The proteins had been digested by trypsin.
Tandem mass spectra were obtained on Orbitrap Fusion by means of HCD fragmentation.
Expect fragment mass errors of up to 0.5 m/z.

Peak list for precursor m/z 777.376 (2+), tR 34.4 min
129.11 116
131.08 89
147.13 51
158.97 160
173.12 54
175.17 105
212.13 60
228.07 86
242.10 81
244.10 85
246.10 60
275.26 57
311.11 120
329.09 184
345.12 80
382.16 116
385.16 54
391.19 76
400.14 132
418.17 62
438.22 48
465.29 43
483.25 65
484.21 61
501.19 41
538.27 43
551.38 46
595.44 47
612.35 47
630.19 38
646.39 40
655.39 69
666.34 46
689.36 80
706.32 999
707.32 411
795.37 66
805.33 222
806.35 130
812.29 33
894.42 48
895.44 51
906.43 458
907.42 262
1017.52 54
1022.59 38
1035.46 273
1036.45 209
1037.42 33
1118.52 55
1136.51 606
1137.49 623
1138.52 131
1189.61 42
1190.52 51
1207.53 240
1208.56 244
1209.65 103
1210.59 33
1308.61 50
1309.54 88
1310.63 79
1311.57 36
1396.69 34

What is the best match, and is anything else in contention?
SASTATETVPAFSER [firm, 99%]

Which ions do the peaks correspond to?
y_1 at 175.17, y_3 at 391.19, y_4 at 538.27, y_6 at 706.32, y_7 at 805.33, y_8 at 906.43, y_9 at 1035.46, y_10 at 1136.51, y_11 at 1207.53, y_12 at 1308.61, b_2 at 158.97, b_3 at 246.10, b_5 at 418.17, y_9-H2O at 1017.52, y_10-H2O at 1118.52, y_11-H2O at 1189.61, y_11-NH3 at 1190.52, b_3-H2O at 228.07, b_4-H2O at 329.09, b_5-H2O at 400.14, b_6-H2O at 501.19, b_7-H2O at 630.19, a_2 at 131.08, y_6-NH3 or y_13-H2O 2+ at 689.36, y_6 isotope at 707.32, y_7 isotope at 806.35, y_8 isotope at 907.42, y_9 isotope at 1036.45

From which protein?
Staphylococcal nuclease domain-containing protein (snd1.L, A0A8J0ULR2), residues 421 to 435; the same sequence is also encoded elsewhere (other genes: 1).

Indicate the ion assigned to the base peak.
You are looking at y_6 at m/z 706.32, which corresponds to the last 6 residues (PAFSER), charge 1+.

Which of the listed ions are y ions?
y1, y3, y4, y6, y7, y8, y9, y10, y11 and y12.